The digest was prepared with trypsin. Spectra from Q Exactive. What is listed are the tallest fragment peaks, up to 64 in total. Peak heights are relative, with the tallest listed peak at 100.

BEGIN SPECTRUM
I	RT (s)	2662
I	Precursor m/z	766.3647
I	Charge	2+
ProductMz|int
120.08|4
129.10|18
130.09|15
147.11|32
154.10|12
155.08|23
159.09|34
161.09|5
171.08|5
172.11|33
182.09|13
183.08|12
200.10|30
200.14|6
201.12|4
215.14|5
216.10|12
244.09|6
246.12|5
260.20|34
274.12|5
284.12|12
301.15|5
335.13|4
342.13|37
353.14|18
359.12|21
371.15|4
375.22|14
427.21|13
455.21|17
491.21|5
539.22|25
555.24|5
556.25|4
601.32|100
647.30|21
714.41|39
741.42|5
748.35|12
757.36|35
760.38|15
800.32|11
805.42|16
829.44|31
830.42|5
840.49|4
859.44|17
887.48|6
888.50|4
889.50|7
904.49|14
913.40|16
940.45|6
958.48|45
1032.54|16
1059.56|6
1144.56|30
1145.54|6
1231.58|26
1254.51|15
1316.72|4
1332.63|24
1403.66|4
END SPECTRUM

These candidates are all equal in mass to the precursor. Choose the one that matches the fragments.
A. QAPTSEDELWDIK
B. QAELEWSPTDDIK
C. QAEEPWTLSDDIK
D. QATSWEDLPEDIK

Answer: D (QATSWEDLPEDIK).

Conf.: 0.99
Assignments:
mz,ion
129.10,y1-18
130.09,y1-17
147.11,y1
159.09,immonium W
172.11,a2
182.09,b2-18
183.08,b2-17
200.10,b2
246.12,SW-28 internal
260.20,y2
274.12,SW internal
284.12,b3-17
301.15,b3
342.13,PED internal
371.15,b4-17
375.22,y3
455.21,EDLP internal
556.25,b5-18
601.32,y5
714.41,y6
757.36,precursor-18^2
800.32,b7-18
829.44,y7
913.40,b8-18
940.45,y8-18
958.48,y8
1144.56,y9
1231.58,y10
1254.51,b11-18
1332.63,y11
1403.66,y12